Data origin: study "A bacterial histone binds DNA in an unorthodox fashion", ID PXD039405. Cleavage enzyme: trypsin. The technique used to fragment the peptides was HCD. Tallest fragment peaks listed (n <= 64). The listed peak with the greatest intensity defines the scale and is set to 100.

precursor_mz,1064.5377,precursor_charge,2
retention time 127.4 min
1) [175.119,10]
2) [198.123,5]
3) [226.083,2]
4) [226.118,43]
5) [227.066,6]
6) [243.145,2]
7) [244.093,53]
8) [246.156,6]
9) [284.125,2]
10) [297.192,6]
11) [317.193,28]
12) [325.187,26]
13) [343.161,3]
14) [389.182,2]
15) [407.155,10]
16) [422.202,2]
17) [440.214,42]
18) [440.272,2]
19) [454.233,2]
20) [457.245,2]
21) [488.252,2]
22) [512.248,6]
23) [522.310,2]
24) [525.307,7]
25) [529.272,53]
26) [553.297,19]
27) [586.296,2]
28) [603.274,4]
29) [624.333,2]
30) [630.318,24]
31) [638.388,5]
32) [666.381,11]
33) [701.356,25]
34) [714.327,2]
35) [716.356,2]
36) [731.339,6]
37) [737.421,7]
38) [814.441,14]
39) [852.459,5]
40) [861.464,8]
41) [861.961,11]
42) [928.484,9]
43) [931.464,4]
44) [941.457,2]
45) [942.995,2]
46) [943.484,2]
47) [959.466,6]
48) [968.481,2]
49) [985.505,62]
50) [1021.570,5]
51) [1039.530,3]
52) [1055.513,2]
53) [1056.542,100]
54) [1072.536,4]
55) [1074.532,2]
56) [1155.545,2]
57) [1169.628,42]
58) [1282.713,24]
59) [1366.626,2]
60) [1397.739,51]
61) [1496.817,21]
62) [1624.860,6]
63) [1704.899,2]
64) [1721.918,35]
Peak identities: 175.12 y1, 198.12 PQ-CO internal, 226.08 b2-H2O, 226.12 PQ internal, 227.07 b2-NH3, 244.09 b2, 246.16 y2, 284.13 PDA internal, 317.19 y3, 325.19 PQV internal, 343.16 QVD internal, 389.18 QYP internal, 407.16 b3, 440.21 PQVD internal, 488.25 YPQV internal, 512.25 y5-NH3, 529.27 y5, 553.30 PQVDL internal, 630.32 y6, 666.38 PQVDLI internal, 701.36 y7, 731.34 b6, 814.44 y8, 852.46 y17-H2O²⁺, 861.46 y17²⁺, 861.96 y17²⁺ isotope, 928.48 y9, 943.00 y18²⁺, 968.48 y10-NH3, 985.51 y10, 1056.54 y11, 1072.54 b9, 1169.63 y12, 1282.71 y13, 1397.74 y14, 1496.82 y15, 1624.86 y16, 1704.90 y17-NH3, 1721.92 y17
Peptide: DQYPQVDLIAGNLATPDAAR - firm
Molecular formula: C92H146N26O32
Calculated mass: 2127.0596 Da
Precursor error: +0.6 ppm
Share of listed intensity explained: 91%
Bond coverage: 17 of 19
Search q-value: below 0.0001
From protein: Guanosine monophosphate reductase (B9G79_10140, A0A1Z3N8V4)
Residues: 146-165
Species: Bdellovibrio bacteriovorus
Measured neutral mass: 2127.061 Da
Order not fixed by the main ion series: D1-Q2, P16-D17